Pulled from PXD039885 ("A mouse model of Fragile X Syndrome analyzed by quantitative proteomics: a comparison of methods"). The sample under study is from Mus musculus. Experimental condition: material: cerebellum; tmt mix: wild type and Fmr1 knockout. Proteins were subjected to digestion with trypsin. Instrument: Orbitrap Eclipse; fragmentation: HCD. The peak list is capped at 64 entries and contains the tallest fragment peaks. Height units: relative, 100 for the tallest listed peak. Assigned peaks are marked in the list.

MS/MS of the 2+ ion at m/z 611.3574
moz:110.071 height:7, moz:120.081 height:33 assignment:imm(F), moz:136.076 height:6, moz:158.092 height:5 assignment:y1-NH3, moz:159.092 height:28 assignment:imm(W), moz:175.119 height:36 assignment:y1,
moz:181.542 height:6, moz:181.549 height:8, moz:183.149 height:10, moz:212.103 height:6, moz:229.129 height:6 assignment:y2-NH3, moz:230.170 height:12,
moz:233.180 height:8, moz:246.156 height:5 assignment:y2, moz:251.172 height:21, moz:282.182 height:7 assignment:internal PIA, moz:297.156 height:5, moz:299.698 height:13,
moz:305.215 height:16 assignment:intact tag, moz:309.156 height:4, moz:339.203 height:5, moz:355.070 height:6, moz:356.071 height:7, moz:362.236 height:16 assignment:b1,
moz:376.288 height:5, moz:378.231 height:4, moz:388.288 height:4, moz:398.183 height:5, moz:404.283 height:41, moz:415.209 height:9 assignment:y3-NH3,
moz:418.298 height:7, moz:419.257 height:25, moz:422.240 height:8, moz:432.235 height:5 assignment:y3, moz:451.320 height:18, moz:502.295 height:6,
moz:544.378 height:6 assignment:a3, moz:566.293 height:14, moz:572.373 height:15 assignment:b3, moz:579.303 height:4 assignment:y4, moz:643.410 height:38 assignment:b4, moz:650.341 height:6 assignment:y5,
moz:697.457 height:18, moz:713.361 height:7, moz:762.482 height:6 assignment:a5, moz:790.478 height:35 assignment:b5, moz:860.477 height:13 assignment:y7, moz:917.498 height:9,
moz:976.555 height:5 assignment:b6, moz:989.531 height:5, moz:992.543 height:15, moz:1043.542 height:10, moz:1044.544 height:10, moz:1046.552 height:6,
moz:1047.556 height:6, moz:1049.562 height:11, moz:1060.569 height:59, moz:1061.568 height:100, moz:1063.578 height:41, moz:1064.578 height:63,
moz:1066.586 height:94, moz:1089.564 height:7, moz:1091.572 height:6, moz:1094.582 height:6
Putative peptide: (tmtpro)-GPIAFWAR
P(correct): 99%
PTMs: a TMTpro tag on the N-terminus; Explained intensity: 28%; Cleavages seen: 6 of 7; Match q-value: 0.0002; Protein's organism: Mus musculus; Observed mass: 1220.700 Da